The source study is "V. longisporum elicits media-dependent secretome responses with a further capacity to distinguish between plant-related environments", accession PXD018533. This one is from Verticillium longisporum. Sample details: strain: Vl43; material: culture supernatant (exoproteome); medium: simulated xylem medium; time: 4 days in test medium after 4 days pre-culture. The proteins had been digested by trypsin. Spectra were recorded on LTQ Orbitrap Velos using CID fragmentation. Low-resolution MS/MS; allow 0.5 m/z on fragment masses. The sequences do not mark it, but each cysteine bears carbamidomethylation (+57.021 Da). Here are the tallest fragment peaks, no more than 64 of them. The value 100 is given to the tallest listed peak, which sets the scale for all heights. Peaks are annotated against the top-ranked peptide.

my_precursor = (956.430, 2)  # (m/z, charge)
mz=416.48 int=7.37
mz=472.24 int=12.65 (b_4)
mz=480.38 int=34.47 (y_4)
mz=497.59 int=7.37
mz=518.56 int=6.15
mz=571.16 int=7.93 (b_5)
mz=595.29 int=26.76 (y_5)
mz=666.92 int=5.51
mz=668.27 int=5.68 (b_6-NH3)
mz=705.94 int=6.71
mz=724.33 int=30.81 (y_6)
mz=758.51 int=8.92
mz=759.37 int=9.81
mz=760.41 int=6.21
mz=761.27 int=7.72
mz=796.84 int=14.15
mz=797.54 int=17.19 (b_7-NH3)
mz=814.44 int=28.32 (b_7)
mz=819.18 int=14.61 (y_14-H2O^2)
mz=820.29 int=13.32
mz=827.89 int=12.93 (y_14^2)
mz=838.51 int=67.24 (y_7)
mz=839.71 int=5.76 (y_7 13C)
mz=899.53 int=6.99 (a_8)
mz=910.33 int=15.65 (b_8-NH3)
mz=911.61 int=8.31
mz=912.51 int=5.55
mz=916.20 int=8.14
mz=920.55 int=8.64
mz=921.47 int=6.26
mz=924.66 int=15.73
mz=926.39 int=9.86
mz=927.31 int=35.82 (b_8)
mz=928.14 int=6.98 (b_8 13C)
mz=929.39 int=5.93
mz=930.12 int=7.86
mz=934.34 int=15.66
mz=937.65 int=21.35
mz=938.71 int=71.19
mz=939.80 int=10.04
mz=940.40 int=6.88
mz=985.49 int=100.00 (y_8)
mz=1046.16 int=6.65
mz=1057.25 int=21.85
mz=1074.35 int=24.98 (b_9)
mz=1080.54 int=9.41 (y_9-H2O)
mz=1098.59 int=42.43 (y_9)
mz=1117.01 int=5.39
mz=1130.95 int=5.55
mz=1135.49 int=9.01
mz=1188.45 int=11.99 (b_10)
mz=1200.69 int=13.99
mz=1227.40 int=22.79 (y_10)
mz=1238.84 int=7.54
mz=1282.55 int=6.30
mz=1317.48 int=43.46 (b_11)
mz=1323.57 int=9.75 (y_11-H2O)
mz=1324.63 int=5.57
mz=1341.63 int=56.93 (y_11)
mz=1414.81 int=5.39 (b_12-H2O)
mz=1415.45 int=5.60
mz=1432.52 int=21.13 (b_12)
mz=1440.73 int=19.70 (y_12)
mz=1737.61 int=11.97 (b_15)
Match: AWDVVNELFNEDGTM[+15.9949]R
Confidence: fair
Close rivals: AWDVVNEIFNEDGTM[+15.9949]R (speculative)
Mass alone cannot separate the I and L versions.
Measured neutral mass: 1910.845 Da